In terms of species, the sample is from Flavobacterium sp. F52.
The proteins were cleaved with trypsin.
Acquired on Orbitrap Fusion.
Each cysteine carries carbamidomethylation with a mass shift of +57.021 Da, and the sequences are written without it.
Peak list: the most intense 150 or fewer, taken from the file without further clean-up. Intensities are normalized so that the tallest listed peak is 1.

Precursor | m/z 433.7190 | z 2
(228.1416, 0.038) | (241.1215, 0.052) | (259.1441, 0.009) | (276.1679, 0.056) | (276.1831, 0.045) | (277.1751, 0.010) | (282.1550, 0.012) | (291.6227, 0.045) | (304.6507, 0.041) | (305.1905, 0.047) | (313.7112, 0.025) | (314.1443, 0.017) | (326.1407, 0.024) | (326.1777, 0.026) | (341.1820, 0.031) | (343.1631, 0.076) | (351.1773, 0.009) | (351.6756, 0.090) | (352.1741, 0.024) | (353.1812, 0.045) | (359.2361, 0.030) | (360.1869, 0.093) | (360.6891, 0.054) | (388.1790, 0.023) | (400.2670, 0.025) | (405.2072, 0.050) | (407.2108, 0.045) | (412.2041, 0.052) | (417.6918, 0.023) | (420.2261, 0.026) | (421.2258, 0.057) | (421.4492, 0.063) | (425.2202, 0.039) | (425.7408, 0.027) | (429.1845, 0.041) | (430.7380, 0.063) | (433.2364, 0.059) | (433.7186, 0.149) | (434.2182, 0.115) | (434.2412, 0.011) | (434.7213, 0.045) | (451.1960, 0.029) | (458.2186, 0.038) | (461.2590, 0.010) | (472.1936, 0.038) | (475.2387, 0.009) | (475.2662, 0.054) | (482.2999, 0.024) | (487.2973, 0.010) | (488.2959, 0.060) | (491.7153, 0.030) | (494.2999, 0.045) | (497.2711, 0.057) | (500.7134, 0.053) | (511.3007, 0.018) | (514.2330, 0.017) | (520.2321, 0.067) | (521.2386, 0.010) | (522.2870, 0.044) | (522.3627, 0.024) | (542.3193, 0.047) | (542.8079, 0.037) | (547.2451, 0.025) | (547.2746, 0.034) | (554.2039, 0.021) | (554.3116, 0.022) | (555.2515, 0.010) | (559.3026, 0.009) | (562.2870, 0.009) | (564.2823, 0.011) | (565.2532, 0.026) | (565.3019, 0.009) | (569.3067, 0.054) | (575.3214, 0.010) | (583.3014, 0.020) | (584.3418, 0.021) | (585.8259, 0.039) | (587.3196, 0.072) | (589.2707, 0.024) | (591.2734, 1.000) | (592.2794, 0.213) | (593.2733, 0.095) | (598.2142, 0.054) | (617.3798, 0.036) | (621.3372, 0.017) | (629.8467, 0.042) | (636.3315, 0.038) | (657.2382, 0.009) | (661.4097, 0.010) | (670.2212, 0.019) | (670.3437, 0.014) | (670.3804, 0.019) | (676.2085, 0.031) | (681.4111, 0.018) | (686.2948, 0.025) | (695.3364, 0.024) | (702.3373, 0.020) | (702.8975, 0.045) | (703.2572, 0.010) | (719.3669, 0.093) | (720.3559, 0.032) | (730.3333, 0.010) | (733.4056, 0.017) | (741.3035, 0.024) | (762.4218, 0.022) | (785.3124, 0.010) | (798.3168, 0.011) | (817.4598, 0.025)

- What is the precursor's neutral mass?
  That works out to 865.423 Da: (m/z − 1.00728) × 2.

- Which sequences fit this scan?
  - FKADETR	98%

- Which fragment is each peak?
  {"259.14": "b2-NH3", "276.17": "b2", "351.18": "y6-H2O 2+", "351.68": "y6-NH3 2+", "352.17": "y6-NH3 2+ isotope", "360.19": "y6 2+", "360.69": "y6 2+ isotope", "388.18": "y3-NH3", "405.21": "y3", "433.72": "p 2+", "434.22": "p 2+ isotope", "434.72": "p 2+ 2nd isotope", "520.23": "y4", "521.24": "y4 isotope", "591.27": "b5", "592.28": "b5 isotope", "702.34": "y6-NH3", "719.37": "y6"}